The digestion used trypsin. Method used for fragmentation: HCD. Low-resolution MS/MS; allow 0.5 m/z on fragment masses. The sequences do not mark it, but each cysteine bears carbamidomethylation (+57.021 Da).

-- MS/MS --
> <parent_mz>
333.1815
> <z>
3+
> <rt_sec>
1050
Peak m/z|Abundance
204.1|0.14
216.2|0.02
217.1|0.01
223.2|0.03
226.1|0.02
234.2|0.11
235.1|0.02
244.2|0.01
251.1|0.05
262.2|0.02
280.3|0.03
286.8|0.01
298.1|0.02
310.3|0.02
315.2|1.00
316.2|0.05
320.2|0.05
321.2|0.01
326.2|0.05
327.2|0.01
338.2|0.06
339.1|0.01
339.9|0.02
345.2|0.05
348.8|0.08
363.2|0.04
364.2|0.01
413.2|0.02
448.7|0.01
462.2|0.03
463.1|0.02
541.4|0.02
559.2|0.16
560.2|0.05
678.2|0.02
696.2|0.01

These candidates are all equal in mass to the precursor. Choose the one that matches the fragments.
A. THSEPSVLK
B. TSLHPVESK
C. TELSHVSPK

TSLHPVESK, choice B.

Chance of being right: 0.99
Ions assigned:
y(2)	234.2
y(3)	363.2
y(4)	462.2
y(5)	559.2
y(5)^2	280.3
y(6)^2	348.8
y(3)-18	345.2
y(3) 13C	364.2
y(5) 13C	560.2